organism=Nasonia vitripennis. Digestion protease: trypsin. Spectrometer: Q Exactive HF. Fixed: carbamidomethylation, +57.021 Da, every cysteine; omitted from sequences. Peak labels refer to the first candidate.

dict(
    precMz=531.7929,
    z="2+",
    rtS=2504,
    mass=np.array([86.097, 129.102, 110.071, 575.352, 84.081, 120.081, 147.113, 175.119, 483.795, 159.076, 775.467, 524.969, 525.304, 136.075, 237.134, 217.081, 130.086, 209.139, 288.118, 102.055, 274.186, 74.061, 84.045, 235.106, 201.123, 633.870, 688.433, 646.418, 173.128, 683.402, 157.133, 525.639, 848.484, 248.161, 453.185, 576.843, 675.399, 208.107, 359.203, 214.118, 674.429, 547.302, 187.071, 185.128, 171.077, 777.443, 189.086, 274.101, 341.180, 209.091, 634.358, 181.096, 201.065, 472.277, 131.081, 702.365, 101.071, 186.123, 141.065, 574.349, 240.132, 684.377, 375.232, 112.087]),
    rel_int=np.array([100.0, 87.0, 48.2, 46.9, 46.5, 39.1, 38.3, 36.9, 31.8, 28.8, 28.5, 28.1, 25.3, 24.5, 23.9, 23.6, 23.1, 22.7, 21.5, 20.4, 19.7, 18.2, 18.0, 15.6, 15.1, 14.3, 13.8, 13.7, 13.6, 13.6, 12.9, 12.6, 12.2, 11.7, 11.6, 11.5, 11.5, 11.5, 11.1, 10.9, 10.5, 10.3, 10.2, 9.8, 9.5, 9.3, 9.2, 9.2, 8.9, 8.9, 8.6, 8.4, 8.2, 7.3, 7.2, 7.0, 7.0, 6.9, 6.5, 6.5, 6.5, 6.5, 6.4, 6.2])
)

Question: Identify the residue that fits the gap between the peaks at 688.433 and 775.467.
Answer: Measured gap 87.034 versus residue mass 87.032: a match to serine (S).

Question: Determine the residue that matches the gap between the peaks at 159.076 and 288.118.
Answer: Observed difference: 129.042. Matching residue: glutamate (E). Residue mass: 129.043.

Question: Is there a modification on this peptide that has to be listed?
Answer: No, none.

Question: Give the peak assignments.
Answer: y1 +R (175.119) | y3 +VT (375.232) | y5 +SL (575.352) | y6 +I (688.433) | y7 +S (775.467) | b2 +TG (159.076) | b3 +E (288.118) | b2-H2O (141.065) | a1 (74.061) | a2 (131.081) | int GES (274.101) | immonium E-H2O (84.045) | immonium L/I (86.097) | immonium E (102.055) | immonium R-NH3 (112.087)

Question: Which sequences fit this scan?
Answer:
* TGESISLVTR (very strong)

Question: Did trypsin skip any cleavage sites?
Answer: There are none.